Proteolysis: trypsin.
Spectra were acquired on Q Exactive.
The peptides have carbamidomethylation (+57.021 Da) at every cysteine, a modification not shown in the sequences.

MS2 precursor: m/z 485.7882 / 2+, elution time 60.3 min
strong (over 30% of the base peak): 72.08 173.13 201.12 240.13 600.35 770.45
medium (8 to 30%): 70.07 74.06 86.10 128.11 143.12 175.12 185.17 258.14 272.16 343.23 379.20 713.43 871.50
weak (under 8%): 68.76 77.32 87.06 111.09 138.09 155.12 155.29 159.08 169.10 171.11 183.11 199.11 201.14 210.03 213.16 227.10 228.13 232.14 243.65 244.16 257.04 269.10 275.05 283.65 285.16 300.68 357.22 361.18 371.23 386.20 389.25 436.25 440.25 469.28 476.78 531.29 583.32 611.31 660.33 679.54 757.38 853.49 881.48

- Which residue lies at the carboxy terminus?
  It is arginine (R).

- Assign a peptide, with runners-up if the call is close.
  VTGLNPTIR [0.99]

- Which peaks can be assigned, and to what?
  175.12 = y(1); 389.25 = y(3); 243.65 = y(4)^2; 600.35 = y(5); 300.68 = y(5)^2; 713.43 = y(6); 357.22 = y(6)^2; 770.45 = y(7); 871.50 = y(8); 436.25 = y(8)^2; 201.12 = b(2); 258.14 = b(3); 371.23 = b(4); 469.28 = y(4)-NH3; 583.32 = y(5)-NH3; 853.49 = y(8)-H2O; 183.11 = b(2)-H2O; 240.13 = b(3)-H2O; 173.13 = a(2); 343.23 = a(4); 476.78 = precursor-H2O^2; 143.12 = internal GL-CO; 159.08 = internal TG; 171.11 = internal GL; 199.11 = internal PT; 228.13 = internal LN; 272.16 = internal TGL; 285.16 = internal GLN; 386.20 = internal TGLN; 70.07 = P immonium; 72.08 = V immonium; 74.06 = T immonium; 86.10 = L/I immonium; 87.06 = N immonium
Likely also present: LVPEGIEGR (2+), giving 213.16 = b(2); 232.14 = y(2); 361.18 = y(3); 531.29 = y(5); 660.33 = y(6); 757.38 = y(7)